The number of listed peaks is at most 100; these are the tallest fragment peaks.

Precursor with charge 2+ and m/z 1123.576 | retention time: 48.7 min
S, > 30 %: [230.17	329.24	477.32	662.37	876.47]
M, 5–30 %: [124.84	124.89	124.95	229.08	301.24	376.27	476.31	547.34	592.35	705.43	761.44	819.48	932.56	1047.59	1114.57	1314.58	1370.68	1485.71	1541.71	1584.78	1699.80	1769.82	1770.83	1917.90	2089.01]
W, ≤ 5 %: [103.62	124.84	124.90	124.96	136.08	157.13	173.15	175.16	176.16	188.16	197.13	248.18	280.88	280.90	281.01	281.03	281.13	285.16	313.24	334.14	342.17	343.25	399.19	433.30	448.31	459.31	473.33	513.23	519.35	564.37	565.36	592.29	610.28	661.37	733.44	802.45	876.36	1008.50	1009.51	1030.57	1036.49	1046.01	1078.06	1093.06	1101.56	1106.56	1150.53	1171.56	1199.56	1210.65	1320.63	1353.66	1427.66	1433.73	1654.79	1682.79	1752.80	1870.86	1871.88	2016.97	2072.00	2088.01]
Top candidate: (tmt)-VFADVDC(cam)YDLNIDTK(tmt) [0.99]
Molecular formula: C94[13C]8H158N20[15N]2O32S
Cleavages seen: 14 of 14
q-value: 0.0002
Observed mass: 2245.137 Da
Fragment matches: 136.08 (Imm-Y); 230.17 (cleaved tag); 301.24 (a1); 329.24 (b1); 334.14 (int(FAD)); 376.27 (y1); 448.31 (a2); 459.31 (y2-H2O); 476.31 (b2); 477.32 (y2); 519.35 (a3); 547.34 (b3); 592.35 (y3); 662.37 (b4); 705.43 (y4); 733.44 (a5); 761.44 (b5); 802.45 (y5-NH3); 819.48 (y5); 876.47 (b6); 932.56 (y6); 1008.50 (a7); 1030.57 (y7-NH3); 1036.49 (b7); 1047.59 (y7); 1114.57 (p-H2O++); 1171.56 (a8); 1199.56 (b8); 1210.65 (y8); 1314.58 (b9); 1353.66 (y9-NH3); 1370.68 (y9); 1427.66 (b10); 1485.71 (y10); 1541.71 (b11); 1584.78 (y11); 1654.79 (b12); 1682.79 (y12-NH3); 1699.80 (y12); 1752.80 (b13-NH3); 1769.82 (b13); 1770.83 (y13); 1870.86 (b14); 1871.88 (b14 isotope); 1917.90 (y14)

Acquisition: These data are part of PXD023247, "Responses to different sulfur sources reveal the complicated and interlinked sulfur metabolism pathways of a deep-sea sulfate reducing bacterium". The material is from Oceanidesulfovibrio marinus. The sample: run type: fraction series; strain: CS1; material: cells. Digestion enzyme: trypsin. Spectra were acquired by HCD fragmentation; the instrument was Q Exactive Plus.